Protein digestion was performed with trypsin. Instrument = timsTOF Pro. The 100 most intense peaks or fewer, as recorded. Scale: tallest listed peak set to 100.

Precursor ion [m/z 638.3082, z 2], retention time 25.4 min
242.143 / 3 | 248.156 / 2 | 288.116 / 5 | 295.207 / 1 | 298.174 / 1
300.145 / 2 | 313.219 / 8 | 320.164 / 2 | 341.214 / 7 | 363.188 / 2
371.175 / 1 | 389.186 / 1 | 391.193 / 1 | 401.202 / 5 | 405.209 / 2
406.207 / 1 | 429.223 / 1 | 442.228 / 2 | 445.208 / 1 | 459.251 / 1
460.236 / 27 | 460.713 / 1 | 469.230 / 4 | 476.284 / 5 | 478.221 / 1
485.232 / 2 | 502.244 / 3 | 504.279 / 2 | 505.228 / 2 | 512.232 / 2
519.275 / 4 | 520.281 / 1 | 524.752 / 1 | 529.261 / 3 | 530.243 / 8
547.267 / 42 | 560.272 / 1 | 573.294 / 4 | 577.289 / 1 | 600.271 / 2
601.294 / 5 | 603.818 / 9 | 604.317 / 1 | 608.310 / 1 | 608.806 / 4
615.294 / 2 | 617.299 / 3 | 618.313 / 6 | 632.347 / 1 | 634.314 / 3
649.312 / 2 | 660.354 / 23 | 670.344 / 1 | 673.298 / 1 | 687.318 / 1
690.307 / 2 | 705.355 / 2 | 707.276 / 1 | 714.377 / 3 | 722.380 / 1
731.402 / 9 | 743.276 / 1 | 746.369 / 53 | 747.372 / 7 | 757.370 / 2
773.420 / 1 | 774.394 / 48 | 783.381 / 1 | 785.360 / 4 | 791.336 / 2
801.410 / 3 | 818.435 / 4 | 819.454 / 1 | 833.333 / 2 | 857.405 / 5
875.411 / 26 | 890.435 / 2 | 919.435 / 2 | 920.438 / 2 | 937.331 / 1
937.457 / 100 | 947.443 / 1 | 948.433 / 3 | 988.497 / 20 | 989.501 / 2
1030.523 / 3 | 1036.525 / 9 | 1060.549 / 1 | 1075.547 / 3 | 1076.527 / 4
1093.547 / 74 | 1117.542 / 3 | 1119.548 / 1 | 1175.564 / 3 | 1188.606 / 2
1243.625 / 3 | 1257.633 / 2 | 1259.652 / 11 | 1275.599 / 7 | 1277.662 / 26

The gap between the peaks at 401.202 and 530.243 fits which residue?
The gap comes to 129.041. The residue that fits is glutamate (E), residue mass 129.043.

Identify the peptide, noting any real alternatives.
TGELEPEMELK (0.99)

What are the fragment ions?
b3 288.116
b4 401.202
a5 502.244
b5-H2O 512.232
b5 530.243
y5 649.312
y6 746.369
y6 isotope 747.372
y7-H2O 857.405
y7 875.411
y8 988.497
y8 isotope 989.501
y9 1117.542
parent 1275.599

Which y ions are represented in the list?
y5, y6, y7, y8 and y9.

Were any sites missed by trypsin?
No missed cleavages.